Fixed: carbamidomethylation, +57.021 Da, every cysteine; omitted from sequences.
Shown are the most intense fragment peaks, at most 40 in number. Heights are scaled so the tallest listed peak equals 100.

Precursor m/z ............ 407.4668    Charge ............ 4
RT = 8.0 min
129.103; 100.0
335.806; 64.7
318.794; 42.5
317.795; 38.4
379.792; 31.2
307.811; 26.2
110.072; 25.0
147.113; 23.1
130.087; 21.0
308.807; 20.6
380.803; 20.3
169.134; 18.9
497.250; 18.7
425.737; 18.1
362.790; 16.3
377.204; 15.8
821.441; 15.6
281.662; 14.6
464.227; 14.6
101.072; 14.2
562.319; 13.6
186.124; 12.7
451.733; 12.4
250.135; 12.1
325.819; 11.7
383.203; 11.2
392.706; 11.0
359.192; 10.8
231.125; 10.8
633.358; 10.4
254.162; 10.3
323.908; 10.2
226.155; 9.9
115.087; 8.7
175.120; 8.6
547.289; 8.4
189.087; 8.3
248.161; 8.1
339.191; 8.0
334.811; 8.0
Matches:
1) TDKHQPVSTAGKTEK | 90%
Theoretical neutral mass: 1625.8373 Da; Mass error: +0.5 ppm; Intensity explained: 38%; Cleavages seen: 5 of 14; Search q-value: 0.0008; From protein: Ankyrin-2 (ANK2, Q01484); Residues: 1945-1959; Organism: Homo sapiens; Residues the ladder does not order: T1-V7, S8-T9, G11-K12, T13-E14
Fragment ions: 101.072 -> imm(Q), 110.072 -> imm(H), 129.103 -> y1-H2O, 130.087 -> y1-NH3, 147.113 -> y1, 189.087 -> a2, 281.662 -> y5 2+, 359.192 -> y3-H2O, 377.204 -> y3, 464.227 -> b4-H2O, 562.319 -> y5, 633.358 -> y6, 821.441 -> y8

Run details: The study covers Homo sapiens and Mus musculus. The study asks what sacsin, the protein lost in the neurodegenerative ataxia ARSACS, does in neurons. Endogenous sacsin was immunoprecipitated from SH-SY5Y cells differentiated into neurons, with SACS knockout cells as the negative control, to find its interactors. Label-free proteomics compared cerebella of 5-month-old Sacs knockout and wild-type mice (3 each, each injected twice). Sample details: strain: SH-SY5Y; material: SH-SY5Y cells differentiated into neurons; genotype: wild type; treatment: anti-sacsin immunoprecipitation; extract: sacsin immunoprecipitation eluate; method: Q Exactive HF. The protein sample was treated with trypsin for digestion. Fragmentation mode: HCD.